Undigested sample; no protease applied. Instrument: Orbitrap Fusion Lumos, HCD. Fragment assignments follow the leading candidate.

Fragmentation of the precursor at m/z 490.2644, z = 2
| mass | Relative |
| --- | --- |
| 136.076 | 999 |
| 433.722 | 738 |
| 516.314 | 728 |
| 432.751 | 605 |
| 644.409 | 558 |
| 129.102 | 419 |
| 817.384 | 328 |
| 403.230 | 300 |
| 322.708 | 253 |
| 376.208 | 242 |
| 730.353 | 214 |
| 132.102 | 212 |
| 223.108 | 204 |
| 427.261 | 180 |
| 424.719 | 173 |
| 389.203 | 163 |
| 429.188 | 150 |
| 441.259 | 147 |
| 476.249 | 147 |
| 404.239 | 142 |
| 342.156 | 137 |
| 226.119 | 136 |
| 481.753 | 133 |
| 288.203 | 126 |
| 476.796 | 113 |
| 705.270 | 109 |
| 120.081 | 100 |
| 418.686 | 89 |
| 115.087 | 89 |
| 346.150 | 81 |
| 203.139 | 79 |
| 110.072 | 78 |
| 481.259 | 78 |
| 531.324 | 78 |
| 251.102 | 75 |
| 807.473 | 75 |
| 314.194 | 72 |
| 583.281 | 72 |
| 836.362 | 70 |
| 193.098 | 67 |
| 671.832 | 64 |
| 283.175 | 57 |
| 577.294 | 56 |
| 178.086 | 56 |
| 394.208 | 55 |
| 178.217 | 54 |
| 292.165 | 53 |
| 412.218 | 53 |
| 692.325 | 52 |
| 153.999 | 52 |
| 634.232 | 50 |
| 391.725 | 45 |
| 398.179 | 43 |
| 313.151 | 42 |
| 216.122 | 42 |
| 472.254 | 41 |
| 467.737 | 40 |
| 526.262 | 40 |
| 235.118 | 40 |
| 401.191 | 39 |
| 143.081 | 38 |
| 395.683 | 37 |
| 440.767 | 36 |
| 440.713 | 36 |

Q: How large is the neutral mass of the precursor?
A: That works out to 978.514 Da: (m/z − 1.00728) × 2.

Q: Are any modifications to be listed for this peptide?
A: No.

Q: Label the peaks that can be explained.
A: y1 = 132.10, Y immonium = 136.08, y2 = 288.20, YK internal = 292.17, y5-NH3^2 = 314.19, y5^2 = 322.71, y3 = 403.23, y6^2 = 404.24, b7^2 = 424.72, y7^2 = 432.75, precursor-H2O^2 = 481.26, precursor-NH3^2 = 481.75, y4 = 516.31, b5 = 577.29, y5 = 644.41, b6 = 692.33, y6 = 807.47

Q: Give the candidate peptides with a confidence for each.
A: {"DGYKLDRI": "secure"}

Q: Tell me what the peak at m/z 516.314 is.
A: At m/z 516.314 the ion is y4, which denotes the last 4 residues (LDRI), charge 1+.